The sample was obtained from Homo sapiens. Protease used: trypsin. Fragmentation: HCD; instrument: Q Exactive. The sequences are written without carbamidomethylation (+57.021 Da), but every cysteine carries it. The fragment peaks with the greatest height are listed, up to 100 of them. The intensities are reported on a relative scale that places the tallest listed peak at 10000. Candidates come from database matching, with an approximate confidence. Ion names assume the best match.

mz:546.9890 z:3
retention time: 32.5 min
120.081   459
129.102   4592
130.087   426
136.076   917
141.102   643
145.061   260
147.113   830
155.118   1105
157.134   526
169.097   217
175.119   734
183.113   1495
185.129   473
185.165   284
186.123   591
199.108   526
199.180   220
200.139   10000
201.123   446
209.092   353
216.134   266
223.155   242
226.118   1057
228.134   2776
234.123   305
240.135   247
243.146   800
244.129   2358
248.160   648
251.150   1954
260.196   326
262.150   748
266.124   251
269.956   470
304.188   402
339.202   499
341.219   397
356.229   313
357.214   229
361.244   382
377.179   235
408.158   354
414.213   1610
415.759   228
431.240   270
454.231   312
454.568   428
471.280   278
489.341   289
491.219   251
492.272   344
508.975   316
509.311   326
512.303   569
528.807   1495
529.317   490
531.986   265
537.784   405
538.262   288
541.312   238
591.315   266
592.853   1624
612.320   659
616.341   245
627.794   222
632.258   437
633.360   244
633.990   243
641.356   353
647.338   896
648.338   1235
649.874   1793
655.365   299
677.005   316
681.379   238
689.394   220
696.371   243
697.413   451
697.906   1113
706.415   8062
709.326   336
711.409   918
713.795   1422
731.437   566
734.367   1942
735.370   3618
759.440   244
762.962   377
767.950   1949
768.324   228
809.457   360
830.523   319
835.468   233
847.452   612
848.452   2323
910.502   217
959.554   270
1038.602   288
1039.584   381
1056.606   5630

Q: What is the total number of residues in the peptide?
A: Length: 14 residues.

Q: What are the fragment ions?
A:
ion	m/z
y1+	147.11
y2+	248.16
y3+	361.24
y4+	489.34
y6+	731.44
y7+	830.52
y7++	415.76
y8+	959.55
y9+	1056.61
y9++	528.81
y10++	592.85
y11++	649.87
y12++	706.42
y13++	762.96
y13+++	508.98
b2+	228.13
b3+	341.22
b7+	809.46
y1-H2O+	129.10
y1-NH3+	130.09
y6-H2O++	357.21
y8-H2O++	471.28
y9-H2O+	1038.60
y9-NH3+	1039.58
y11-NH3++	641.36
y12-H2O++	697.41
y12-NH3++	697.91
a2+	200.14
prec-NH3+++	541.31
internal-NK	243.15
internal-LNK	356.23
internal-PEVNQK	696.37
y13+++ isotope	509.31

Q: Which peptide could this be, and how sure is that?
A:
- NILNKPEVNQKLTK (0.99)
Probably mixed in: SGVISGGASDLK [z=2] - b2+ 145.06, b3+ 244.13, y2+ 260.20, y7+ 647.34, y8+ 734.37, y9+ 847.45